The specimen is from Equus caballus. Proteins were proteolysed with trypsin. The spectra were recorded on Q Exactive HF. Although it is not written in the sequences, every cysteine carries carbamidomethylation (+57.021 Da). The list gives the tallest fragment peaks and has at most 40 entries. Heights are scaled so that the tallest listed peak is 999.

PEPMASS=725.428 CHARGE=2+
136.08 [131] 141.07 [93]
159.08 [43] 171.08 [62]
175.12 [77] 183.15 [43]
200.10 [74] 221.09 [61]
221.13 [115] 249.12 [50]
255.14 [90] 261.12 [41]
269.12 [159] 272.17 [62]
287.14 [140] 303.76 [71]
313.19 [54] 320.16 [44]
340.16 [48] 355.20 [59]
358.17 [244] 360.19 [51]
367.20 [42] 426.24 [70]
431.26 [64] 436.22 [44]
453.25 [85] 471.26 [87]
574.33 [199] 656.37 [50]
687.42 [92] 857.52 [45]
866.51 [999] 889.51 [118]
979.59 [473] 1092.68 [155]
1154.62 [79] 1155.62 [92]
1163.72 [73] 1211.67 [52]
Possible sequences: {"GTQAILPISSPIPR": "99%"}
Modified residues: none; Bond coverage: 8 of 13; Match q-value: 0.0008; Source protein: Protein 4.2 (EPB42, F6ZDW1); Location: 78-91; Observed mass: 1448.841 Da; Residues whose order the peaks leave open: G1-T2, P7-I8, S9-I12
Fragment assignments: 175.12 -> y1, 272.17 -> y2, 656.37 -> y6, 866.51 -> y8, 979.59 -> y9, 1092.68 -> y10, 1163.72 -> y11, 159.08 -> b2, 287.14 -> b3, 358.17 -> b4, 471.26 -> b5, 255.14 -> y2-17, 141.07 -> b2-18, 269.12 -> b3-18, 340.16 -> b4-18, 453.25 -> b5-18, 200.10 -> int QA, 313.19 -> int QAI